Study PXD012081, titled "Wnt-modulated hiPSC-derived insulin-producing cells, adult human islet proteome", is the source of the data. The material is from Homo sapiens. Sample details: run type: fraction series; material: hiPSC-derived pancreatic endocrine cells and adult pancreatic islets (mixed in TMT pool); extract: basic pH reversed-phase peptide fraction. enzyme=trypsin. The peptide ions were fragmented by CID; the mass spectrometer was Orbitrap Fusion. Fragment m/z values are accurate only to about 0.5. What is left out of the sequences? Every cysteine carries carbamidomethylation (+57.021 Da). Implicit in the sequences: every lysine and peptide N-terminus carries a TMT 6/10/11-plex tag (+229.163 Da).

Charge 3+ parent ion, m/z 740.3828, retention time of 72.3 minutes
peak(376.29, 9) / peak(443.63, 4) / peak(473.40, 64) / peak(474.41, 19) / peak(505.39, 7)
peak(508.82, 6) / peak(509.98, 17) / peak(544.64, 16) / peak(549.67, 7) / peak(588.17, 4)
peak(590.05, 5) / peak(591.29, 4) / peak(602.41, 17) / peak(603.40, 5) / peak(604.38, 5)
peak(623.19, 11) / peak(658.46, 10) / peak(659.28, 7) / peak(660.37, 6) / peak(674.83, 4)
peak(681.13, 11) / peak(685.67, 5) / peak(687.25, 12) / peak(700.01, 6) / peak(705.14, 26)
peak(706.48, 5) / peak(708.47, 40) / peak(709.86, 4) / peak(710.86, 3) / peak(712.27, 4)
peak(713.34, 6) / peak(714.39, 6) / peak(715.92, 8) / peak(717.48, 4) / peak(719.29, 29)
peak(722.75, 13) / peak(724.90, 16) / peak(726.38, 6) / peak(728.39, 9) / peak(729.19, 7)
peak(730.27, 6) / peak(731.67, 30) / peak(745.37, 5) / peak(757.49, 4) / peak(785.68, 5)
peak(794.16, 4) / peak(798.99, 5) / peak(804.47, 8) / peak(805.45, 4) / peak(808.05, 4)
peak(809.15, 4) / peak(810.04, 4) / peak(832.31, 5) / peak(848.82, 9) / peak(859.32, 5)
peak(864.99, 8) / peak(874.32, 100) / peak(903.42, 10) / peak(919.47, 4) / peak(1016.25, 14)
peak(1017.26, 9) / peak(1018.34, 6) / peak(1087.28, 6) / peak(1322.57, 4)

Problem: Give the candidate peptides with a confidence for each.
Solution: NQCLSAIASDAEQEPK [very strong]

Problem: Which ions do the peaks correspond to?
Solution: 874.32 -> y14²⁺ or b14²⁺, 473.40 -> y2, 474.41 -> y2 13C, 602.41 -> y3, 544.64 -> b8²⁺, 681.13 -> b11²⁺, 903.42 -> b6, 728.39 -> b4-NH3, 376.29 -> y1, 804.47 -> a5, 604.38 -> a3, 745.37 -> b4, 603.40 -> y3 13C

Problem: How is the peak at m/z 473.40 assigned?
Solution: m/z 473.40 is due to y2, that is, the last 2 residues (PK), charge 1+.

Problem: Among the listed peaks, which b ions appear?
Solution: b4, b6, b8 and b11.

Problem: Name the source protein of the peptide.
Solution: Mediator of RNA polymerase II transcription subunit 13 (MED13, Q9UHV7), residues 679 to 694.